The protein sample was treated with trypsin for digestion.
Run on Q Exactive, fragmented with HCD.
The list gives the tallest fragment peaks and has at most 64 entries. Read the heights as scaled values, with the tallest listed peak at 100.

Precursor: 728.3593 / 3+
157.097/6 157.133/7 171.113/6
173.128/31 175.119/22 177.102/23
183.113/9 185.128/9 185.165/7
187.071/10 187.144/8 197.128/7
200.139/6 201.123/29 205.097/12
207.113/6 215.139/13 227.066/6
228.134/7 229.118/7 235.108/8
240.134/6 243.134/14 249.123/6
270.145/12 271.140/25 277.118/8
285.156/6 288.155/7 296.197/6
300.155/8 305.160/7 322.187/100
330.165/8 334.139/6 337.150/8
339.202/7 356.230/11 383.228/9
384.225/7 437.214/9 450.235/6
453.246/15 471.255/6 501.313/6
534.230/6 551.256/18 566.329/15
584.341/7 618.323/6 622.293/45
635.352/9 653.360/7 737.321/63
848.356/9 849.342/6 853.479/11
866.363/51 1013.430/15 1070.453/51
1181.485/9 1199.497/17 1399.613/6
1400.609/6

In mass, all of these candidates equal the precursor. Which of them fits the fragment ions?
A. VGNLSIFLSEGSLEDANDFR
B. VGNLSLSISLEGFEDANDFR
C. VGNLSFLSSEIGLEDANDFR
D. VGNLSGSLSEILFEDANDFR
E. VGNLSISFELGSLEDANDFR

Option B: VGNLSLSISLEGFEDANDFR. The number of matched b and y ions is 12 for A, 16 for B, 12 for C, 12 for D and 12 for E.

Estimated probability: 0.99
Fragment annotation:
ion	m/z
y(1)	175.119
y(2)	322.187
y(3)	437.214
y(4)	551.256
y(5)	622.293
y(6)	737.321
y(7)	866.363
y(8)	1013.430
y(9)	1070.453
y(10)	1199.497
y(12)	1399.613
b(2)	157.097
b(3)	271.140
b(4)	384.225
b(5)	471.255
b(6)	584.341
y(2)-NH3	305.160
y(4)-NH3	534.230
y(7)-H2O	848.356
y(7)-NH3	849.342
y(10)-H2O	1181.485
b(5)-H2O	453.246
b(6)-H2O	566.329
b(7)-H2O	653.360
b(9)-H2O	853.479
a(4)	356.230
int. LS-CO	173.128
int. GF-CO	177.102
int. LS-H2O	183.113
int. EG	187.071
int. NL-CO	200.139
int. LS	201.123
int. GF	205.097
int. LE-CO	215.139
int. NL	228.134
int. LE	243.134
int. FE-CO	249.123
int. SLS-H2O	270.145
int. FE	277.118
int. GNL	285.156
int. SLS	288.155
int. LEG	300.155
int. SLE	330.165
int. EGF	334.139
y(12) isotope	1400.609